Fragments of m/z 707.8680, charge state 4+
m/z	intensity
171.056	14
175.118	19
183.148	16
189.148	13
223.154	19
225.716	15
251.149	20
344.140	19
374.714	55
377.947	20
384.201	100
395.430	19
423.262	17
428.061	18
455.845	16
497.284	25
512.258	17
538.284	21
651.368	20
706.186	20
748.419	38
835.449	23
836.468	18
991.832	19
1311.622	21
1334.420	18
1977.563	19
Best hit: FVHIPGDLDYILHFASPASPIDYLK
Reliability: 90%
Other contenders: none in contention
PTMs: none | Calculated mass: 2827.4585 Da | Mass error: -5.5 ppm | Intensity explained: 50% | Cleavages seen: 6 of 24 | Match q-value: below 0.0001 | From protein: UDP-glucuronate decarboxylase (Fjoh_1037, A5FL45) | Location: 61-85 | Organism: Flavobacterium johnsoniae | Measured neutral mass: 2827.443 Da
Peak assignments: y3 423.262, y4 538.284, y6 748.419, y6++ 374.714, y7 835.449, b3 384.201, b4 497.284, HI-CO internal 223.154, HI internal 251.149

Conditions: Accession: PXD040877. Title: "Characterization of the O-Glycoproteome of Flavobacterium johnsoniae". The specimen is from Flavobacterium johnsoniae UW101. Conditions of this sample: strain: UW101; material: soluble fraction; extract: SDS-PAGE gel bands, trypsin digest. Protein cleavage by trypsin. Data were collected on Orbitrap Fusion Lumos.